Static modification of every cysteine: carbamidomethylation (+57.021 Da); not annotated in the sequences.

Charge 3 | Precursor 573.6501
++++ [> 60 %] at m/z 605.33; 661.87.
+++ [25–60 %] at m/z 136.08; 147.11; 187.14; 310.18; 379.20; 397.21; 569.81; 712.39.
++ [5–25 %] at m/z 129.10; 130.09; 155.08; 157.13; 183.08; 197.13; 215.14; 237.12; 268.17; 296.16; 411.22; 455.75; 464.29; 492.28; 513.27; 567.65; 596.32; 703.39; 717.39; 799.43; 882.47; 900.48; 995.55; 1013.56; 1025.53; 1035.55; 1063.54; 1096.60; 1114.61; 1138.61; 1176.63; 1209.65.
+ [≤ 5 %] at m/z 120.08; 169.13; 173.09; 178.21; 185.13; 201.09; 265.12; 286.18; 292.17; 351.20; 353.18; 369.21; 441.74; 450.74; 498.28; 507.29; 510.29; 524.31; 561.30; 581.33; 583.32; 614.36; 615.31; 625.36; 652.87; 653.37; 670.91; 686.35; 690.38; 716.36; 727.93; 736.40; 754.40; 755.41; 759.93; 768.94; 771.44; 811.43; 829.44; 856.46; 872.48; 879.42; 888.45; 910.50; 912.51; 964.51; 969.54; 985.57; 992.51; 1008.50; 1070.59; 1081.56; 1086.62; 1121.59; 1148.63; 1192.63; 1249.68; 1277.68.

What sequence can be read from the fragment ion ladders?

The neutral mass calculated from the precursor m/z 573.6501 and charge 3+ is 1717.928 Da.

y ladder from the C-terminus, baseline water + proton = 19.018:
y1 147.11: +128.09 = K
y2 310.18: +163.07 = Y
y3 411.22: +101.04 = T
y4 524.31: +113.09 = L/I
y5 625.36: +101.05 = T
y6 754.40: +129.04 = E
y7 910.50: +156.10 = R
y8 1025.53: +115.03 = D
y9 1138.61: +113.08 = L/I
y10 1209.65: +71.04 = A
Beyond the last y ion, up to the whole peptide (MH+): 509.29 = a gap that this step does not resolve

b ions, from the N-terminus, starting at a proton (1.007):
b? 183.08: +182.07 = a gap that this step does not resolve
b? 296.16: +113.08 = L/I
b? 397.21: +101.05 = T
b? 510.29: +113.08 = L/I
b? 581.33: +71.04 = A

Sequence with mass gaps: <gap 182.07>LTLALDRETLTYK. Any L could be I.

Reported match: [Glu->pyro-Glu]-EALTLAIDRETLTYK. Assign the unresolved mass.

- [Glu->pyro-Glu]-EA: calculated 182.069, observed 182.07
Its calculated mass is 1717.925 Da, and the precursor gives 1717.928.

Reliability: near certain, 99%
Peak identities: 147.11 -> y1 | 310.18 -> y2 | 411.22 -> y3 | 524.31 -> y4 | 625.36 -> y5 | 754.40 -> y6 | 910.50 -> y7 | 455.75 -> y7^2 | 1025.53 -> y8 | 513.27 -> y8^2 | 1138.61 -> y9 | 569.81 -> y9^2 | 1209.65 -> y10 | 605.33 -> y10^2 | 661.87 -> y11^2 | 712.39 -> y12^2 | 768.94 -> y13^2 | 183.08 -> b2 | 296.16 -> b3 | 397.21 -> b4 | 510.29 -> b5 | 581.33 -> b6 | 129.10 -> y1-H2O | 130.09 -> y1-NH3 | 292.17 -> y2-H2O | 736.40 -> y6-H2O | 1008.50 -> y8-NH3 | 1121.59 -> y9-NH3 | 1192.63 -> y10-NH3 | 596.32 -> y10-H2O^2 | 652.87 -> y11-H2O^2 | 703.39 -> y12-H2O^2 | 759.93 -> y13-H2O^2 | 379.20 -> b4-H2O | 492.28 -> b5-H2O | 155.08 -> a2 | 268.17 -> a3 | 369.21 -> a4 | 567.65 -> prec-H2O^3 | 157.13 -> AL-CO internal | 185.13 -> AL internal | 187.14 -> LT-CO internal | 197.13 -> LT-H2O internal | 215.14 -> LT internal | 237.12 -> TY-CO internal | 265.12 -> TY internal | 286.18 -> ALT internal | 136.08 -> imm. Y | 653.37 -> y11-H2O^2 13C